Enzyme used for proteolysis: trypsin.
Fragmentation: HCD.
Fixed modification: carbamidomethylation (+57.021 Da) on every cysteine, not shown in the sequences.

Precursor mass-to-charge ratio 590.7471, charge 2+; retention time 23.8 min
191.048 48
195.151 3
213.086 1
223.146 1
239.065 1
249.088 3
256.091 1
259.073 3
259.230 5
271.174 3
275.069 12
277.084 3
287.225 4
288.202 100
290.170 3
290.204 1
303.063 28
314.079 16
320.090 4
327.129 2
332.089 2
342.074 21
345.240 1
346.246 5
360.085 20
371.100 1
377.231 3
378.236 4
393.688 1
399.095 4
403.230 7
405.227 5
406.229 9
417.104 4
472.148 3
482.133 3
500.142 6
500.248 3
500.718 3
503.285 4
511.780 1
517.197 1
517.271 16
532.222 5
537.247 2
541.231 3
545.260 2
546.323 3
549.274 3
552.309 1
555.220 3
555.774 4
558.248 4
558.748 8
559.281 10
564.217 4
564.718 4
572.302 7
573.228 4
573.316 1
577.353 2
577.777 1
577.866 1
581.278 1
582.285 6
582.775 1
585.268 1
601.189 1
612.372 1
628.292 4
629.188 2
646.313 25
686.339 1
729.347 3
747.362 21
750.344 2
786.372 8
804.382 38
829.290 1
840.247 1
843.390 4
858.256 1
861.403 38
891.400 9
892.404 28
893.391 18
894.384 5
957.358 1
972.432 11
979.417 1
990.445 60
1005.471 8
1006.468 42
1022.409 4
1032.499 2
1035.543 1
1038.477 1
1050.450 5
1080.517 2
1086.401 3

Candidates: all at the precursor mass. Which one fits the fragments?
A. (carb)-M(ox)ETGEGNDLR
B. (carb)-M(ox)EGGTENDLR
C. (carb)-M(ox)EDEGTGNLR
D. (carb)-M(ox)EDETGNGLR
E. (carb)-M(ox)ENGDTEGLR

Candidate B, (carb)-M(ox)EGGTENDLR.

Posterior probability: 99%
Peak assignments: 191.048 (b1), 256.091 (b2-CH4SO), 271.174 (y2-NH3), 288.202 (y2), 320.090 (b2), 393.688 (y7-H2O 2+), 403.230 (y3), 500.248 (y4-NH3), 517.271 (y4), 558.748 (p-CH4SO 2+), 646.313 (y5), 729.347 (y6-H2O), 747.362 (y6), 786.372 (y7-H2O), 804.382 (y7), 829.290 (b8-CH4SO), 843.390 (y8-H2O), 861.403 (y8), 972.432 (y9-H2O), 990.445 (y9)